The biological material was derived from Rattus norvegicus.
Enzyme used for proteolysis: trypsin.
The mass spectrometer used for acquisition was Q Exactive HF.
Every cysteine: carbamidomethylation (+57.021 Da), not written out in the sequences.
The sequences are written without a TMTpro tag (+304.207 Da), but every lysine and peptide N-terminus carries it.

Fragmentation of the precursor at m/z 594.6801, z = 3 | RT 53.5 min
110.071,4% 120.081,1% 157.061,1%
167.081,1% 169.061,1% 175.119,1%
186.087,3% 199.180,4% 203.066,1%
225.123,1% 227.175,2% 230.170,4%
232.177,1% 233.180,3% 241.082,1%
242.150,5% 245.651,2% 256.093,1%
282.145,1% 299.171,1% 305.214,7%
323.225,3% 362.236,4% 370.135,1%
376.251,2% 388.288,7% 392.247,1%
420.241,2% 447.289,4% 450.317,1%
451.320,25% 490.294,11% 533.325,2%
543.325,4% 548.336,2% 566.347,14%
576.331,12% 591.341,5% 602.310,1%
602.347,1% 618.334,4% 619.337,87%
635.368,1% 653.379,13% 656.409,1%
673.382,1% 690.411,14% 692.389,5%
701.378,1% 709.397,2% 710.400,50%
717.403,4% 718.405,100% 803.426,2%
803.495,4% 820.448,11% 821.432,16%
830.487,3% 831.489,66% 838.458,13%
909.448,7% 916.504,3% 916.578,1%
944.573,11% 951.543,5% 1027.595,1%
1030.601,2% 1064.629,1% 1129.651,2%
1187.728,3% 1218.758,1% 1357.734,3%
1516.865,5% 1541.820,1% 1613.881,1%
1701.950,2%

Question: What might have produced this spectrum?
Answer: GQEVLLQGSDK
Confidence in the match: almost certain

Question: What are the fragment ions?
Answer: {"internal QG": 186.087, "internal LL-28": 199.180, "internal SD": 203.066, "internal LL": 227.175, "internal LQ": 242.150, "internal LQG": 299.171, "tag ion": 305.214, "b1": 362.236, "y1": 451.320, "b2": 490.294, "y2-18": 548.336, "y2": 566.347, "a3": 591.341, "b3-17": 602.310, "b3": 619.337, "y3-18": 635.368, "y3": 653.379, "a4": 690.411, "y4-18": 692.389, "b4-17": 701.378, "y4": 710.400, "b4": 718.405, "a5": 803.495, "y5-18": 820.448, "y5-17": 821.432, "b5": 831.489, "y5": 838.458, "a6": 916.578, "b6": 944.573, "y6": 951.543, "y7": 1064.629, "b8": 1129.651}